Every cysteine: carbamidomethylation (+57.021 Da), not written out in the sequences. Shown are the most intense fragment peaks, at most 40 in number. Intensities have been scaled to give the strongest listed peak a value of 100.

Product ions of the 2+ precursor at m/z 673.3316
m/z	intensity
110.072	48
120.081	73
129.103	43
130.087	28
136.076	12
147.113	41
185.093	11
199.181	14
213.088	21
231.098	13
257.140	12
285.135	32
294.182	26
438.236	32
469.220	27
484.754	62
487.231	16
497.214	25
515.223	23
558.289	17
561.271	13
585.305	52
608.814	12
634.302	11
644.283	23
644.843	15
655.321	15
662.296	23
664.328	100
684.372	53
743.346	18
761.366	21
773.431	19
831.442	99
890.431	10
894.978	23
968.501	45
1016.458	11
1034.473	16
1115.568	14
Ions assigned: 110.072: immonium H, 120.081: immonium F, 129.103: y1-H2O, 130.087: y1-NH3, 147.113: y1, 213.088: b2-H2O, 231.098: b2, 257.140: int FH-CO, 285.135: int FH, 294.182: y2, 438.236: y4, 484.754: y8 2+, 487.231: a4, 497.214: b4-H2O, 515.223: b4, 558.289: y9 2+, 585.305: y5, 608.814: y10 2+, 634.302: a5, 644.283: b5-H2O, 662.296: b5, 664.328: p-H2O 2+, 684.372: y6, 743.346: b6-H2O, 761.366: b6, 831.442: y7, 968.501: y8, 1034.473: b9-H2O, 1115.568: y9
Hits:
* ETFHFVFGSFK (prob. 0.99)
Formula: C67H88N14O16
Monoisotopic mass: 1344.6503 Da
Precursor error: -1.2 ppm
Bond coverage: 9 of 10
Protein's organism: Homo sapiens
Neutral mass: 1344.649 Da
Residues the ladder does not order: G8-S9

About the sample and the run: The sample under study is from Homo sapiens. Peptide fragmentation: HCD.